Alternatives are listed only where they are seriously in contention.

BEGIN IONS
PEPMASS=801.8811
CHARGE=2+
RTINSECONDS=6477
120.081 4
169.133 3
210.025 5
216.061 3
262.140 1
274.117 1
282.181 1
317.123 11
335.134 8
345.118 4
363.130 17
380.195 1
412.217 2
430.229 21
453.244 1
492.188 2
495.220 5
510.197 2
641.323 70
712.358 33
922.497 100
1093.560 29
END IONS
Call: (carb)-DGFFGNPLAPNPADK
Reliability: moderate
Fragment assignments: immonium F (120.081) | b(2)+ (216.061) | y(2)+ (262.140) | internal PLA (282.181) | a(3)+ (335.134) | b(3)-H2O+ (345.118) | b(3)+ (363.130) | internal APNP (380.195) | y(4)-H2O+ (412.217) | y(4)+ (430.229) | y(9)-NH3++ (453.244) | b(4)-H2O+ (492.188) | internal PNPAD (495.220) | b(4)+ (510.197) | y(6)+ (641.323) | y(7)+ (712.358) | y(9)+ (922.497) | y(11)+ (1093.560)

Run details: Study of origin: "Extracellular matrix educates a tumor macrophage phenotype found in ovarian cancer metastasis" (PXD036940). This sample is of Homo sapiens origin. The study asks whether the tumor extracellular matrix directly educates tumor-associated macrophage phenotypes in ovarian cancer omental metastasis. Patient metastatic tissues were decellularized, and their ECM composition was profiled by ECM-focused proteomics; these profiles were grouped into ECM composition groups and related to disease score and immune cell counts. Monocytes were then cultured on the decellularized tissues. The sample: clinical group: ovarian cancer metastasis; extract: ECM enrichment, urea solubilization, trypsin digest. Enzymatic digestion was performed using trypsin. Data were collected on Q Exactive.